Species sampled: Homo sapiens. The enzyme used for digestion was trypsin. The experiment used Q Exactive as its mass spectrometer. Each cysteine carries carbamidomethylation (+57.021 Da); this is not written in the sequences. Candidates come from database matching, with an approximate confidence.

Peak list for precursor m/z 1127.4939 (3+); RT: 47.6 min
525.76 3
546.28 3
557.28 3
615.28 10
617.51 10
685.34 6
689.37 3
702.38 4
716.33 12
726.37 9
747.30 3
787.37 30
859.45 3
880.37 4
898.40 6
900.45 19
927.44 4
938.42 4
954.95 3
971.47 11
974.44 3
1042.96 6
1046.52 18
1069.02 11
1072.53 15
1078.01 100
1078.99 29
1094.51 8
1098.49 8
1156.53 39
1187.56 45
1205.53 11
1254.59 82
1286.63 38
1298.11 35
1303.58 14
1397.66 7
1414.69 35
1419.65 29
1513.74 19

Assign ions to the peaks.
y5 at 615.28, y6 at 716.33, y7 at 787.37, y8 at 900.45, y9 at 971.47, y19-H3PO4++ at 1042.96, y10 at 1072.53, y21-H3PO4++ at 1156.53, y11 at 1187.56, y21++ at 1205.53, y23-H3PO4++ at 1254.59, y12 at 1286.63, y24-H3PO4++ at 1298.11, y23++ at 1303.58, y13-NH3 at 1397.66, y13 at 1414.69, y27-H3PO4++ at 1419.65, y14 at 1513.74

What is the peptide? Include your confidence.
DISEGGESPVVQS(+79.97)DEEEVQVDTALATSHTDR
Conf.: 99%

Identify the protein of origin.
Dysbindin (DTNBP1, Q96EV8), residues 309 to 339.

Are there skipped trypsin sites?
No site was missed.

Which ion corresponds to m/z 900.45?
For m/z 900.45, the assignment is y8: the last 8 residues (LATSHTDR), charge 1+.